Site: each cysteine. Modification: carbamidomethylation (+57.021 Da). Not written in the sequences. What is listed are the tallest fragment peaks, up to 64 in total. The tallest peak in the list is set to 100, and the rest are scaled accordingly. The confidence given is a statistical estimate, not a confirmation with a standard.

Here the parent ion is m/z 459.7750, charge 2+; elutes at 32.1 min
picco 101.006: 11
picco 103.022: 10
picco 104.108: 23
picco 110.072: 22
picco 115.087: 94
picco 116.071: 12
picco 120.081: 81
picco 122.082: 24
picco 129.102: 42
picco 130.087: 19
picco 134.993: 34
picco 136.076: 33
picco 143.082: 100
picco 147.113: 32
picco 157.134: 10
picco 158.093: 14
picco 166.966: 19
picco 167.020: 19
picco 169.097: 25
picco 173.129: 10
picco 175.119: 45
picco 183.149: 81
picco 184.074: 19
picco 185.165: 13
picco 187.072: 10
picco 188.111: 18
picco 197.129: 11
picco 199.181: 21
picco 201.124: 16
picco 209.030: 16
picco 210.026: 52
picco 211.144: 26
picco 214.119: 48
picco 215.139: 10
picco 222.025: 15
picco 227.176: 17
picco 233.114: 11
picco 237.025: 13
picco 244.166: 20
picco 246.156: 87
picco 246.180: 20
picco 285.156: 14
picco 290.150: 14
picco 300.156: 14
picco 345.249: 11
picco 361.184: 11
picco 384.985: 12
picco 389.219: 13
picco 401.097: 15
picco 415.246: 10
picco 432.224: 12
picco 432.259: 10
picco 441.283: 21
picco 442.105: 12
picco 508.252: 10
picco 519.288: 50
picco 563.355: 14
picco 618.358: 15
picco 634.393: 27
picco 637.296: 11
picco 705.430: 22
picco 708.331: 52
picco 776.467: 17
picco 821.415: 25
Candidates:
1. AAAAAAFVVK	0.99
Error: +2.2 ppm | Backbone bonds with an ion: 7 of 9 | Observed mass: 917.535 Da
Peak annotations:
picco 101.006: 11 = ?
picco 103.022: 10 = ?
picco 104.108: 23 = ?
picco 110.072: 22 = ?
picco 115.087: 94 = a2
picco 116.071: 12 = ?
picco 120.081: 81 = immonium F
picco 122.082: 24 = ?
picco 129.102: 42 = y1-18
picco 130.087: 19 = y1-17
picco 134.993: 34 = ?
picco 136.076: 33 = ?
picco 143.082: 100 = b2
picco 147.113: 32 = y1
picco 157.134: 10 = ?
picco 158.093: 14 = ?
picco 166.966: 19 = ?
picco 167.020: 19 = ?
picco 169.097: 25 = ?
picco 173.129: 10 = ?
picco 175.119: 45 = ?
picco 183.149: 81 = ?
picco 184.074: 19 = ?
picco 185.165: 13 = ?
picco 187.072: 10 = ?
picco 188.111: 18 = ?
picco 197.129: 11 = ?
picco 199.181: 21 = ?
picco 201.124: 16 = ?
picco 209.030: 16 = ?
picco 210.026: 52 = ?
picco 211.144: 26 = ?
picco 214.119: 48 = b3
picco 215.139: 10 = ?
picco 222.025: 15 = ?
picco 227.176: 17 = ?
picco 233.114: 11 = ?
picco 237.025: 13 = ?
picco 244.166: 20 = ?
picco 246.156: 87 = ?
picco 246.180: 20 = y2
picco 285.156: 14 = b4
picco 290.150: 14 = internal-AAF
picco 300.156: 14 = ?
picco 345.249: 11 = y3
picco 361.184: 11 = internal-AAAF
picco 384.985: 12 = ?
picco 389.219: 13 = internal-AAFV
picco 401.097: 15 = ?
picco 415.246: 10 = ?
picco 432.224: 12 = ?
picco 432.259: 10 = ?
picco 441.283: 21 = ?
picco 442.105: 12 = ?
picco 508.252: 10 = ?
picco 519.288: 50 = ?
picco 563.355: 14 = y5
picco 618.358: 15 = ?
picco 634.393: 27 = y6
picco 637.296: 11 = ?
picco 705.430: 22 = y7
picco 708.331: 52 = ?
picco 776.467: 17 = y8
picco 821.415: 25 = ?

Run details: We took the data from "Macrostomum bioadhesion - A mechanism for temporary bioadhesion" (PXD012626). Species: Macrostomum lignano. Recorded for this sample: strain: DV1. The protein sample was treated with trypsin for digestion. Precursors were fragmented using HCD; instrument: Q Exactive.